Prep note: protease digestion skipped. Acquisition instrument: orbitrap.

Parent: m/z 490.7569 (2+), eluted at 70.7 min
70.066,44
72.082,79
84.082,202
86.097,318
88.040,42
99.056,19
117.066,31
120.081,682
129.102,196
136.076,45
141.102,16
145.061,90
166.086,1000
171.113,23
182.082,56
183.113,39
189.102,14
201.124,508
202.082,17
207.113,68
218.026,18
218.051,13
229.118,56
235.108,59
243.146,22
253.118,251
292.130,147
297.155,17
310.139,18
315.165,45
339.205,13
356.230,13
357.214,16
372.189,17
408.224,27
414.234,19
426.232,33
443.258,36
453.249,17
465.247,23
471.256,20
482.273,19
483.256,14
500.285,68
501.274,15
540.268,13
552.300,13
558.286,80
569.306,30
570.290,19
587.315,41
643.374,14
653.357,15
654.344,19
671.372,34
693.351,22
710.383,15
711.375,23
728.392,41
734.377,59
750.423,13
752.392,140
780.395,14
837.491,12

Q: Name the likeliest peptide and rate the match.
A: DLKNSLGSF
ID confidence: 99%

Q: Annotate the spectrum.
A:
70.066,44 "?"
72.082,79 "?"
84.082,202 "Imm-K-NH3"
86.097,318 "Imm-L/I"
88.040,42 "a(1)"
99.056,19 "?"
117.066,31 "internal-GS-CO"
120.081,682 "Imm-F"
129.102,196 "?"
136.076,45 "?"
141.102,16 "?"
145.061,90 "internal-GS"
166.086,1000 "y(1)"
171.113,23 "internal-LG"
182.082,56 "?"
183.113,39 "?"
189.102,14 "?"
201.124,508 "a(2)"
202.082,17 "internal-NS"
207.113,68 "?"
218.026,18 "?"
218.051,13 "?"
229.118,56 "b(2)"
235.108,59 "y(2)-H2O"
243.146,22 "internal-KN"
253.118,251 "y(2)"
292.130,147 "y(3)-H2O"
297.155,17 "internal-NSL-H2O"
310.139,18 "y(3)"
315.165,45 "internal-NSL"
339.205,13 "b(3)-H2O"
356.230,13 "internal-LKN"
357.214,16 "b(3)"
372.189,17 "internal-NSLG"
408.224,27 "?"
414.234,19 "?"
426.232,33 "?"
443.258,36 "a(4)"
453.249,17 "b(4)-H2O"
465.247,23 "?"
471.256,20 "b(4)"
482.273,19 "?"
483.256,14 "?"
500.285,68 "?"
501.274,15 "?"
540.268,13 "?"
552.300,13 "?"
558.286,80 "b(5)"
569.306,30 "?"
570.290,19 "?"
587.315,41 "?"
643.374,14 "a(6)"
653.357,15 "b(6)-H2O"
654.344,19 "b(6)-NH3"
671.372,34 "b(6)"
693.351,22 "?"
710.383,15 "b(7)-H2O"
711.375,23 "b(7)-NH3"
728.392,41 "b(7)"
734.377,59 "y(7)-H2O"
750.423,13 "?"
752.392,140 "y(7)"
780.395,14 "?"
837.491,12 "?"

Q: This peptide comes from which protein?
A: Mediator of RNA polymerase II transcription subunit 8 (MED8, Q96G25), residues 21 to 29.

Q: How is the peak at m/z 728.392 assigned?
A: Identity of m/z 728.392: b(7) - the first 7 residues (DLKNSLG), charge 1+.

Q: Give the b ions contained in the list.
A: b2, b3, b4, b5, b6 and b7.